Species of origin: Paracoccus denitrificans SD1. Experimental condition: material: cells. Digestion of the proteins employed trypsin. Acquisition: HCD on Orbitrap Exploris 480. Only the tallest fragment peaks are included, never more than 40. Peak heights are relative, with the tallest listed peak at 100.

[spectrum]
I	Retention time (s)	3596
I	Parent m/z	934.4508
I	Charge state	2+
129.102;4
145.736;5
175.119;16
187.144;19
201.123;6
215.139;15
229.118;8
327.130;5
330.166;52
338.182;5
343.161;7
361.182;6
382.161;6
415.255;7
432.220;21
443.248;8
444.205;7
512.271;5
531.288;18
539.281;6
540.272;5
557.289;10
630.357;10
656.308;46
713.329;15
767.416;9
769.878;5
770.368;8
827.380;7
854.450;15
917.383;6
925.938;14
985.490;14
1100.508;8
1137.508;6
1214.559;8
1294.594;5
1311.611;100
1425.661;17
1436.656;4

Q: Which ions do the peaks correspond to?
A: y1+ +R (175.119) | y3+ +AD (361.182) | y4+ +A (432.220) | y5+ +V (531.288) | y6+ +V (630.357) | y7+ +H (767.416) | y8+ +S (854.450) | y9+ +M (985.490) | y10+ +D (1100.508) | y11+ +N (1214.559) | y12+ +P (1311.611) | y12++ (656.308) | y13+ +N (1425.661) | y13++ (713.329) | y14++ +L (769.878) | y15++ +D (827.380) | b2+ +TL (215.139) | b3+ +D (330.166) | b4+ +L (443.248) | b5+ +N (557.289) | y12-NH3+ (1294.594) | b5-H2O+ (539.281) | b5-NH3+ (540.272) | a2+ (187.144) | a4+ (415.255) | precursor-NH3++ (925.938) | int(LD-CO) (201.123) | int(LD) (229.118) | int(PND) (327.130) | int(DLN) (343.161)

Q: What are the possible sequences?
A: TLDLNPNDMSHVVAADR
Estimated confidence: 0.99
Not ruled out: nothing close

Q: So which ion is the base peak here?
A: The ion at m/z 1311.611 is y12+, corresponding to the last 12 residues (PNDMSHVVAADR), charge 1+.

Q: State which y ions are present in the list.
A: y1, y3, y4, y5, y6, y7, y8, y9, y10, y11, y12, y13, y14 and y15.

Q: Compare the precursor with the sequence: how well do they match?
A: The calculated value is m/z 934.4520, and the resulting error is -1.3 ppm.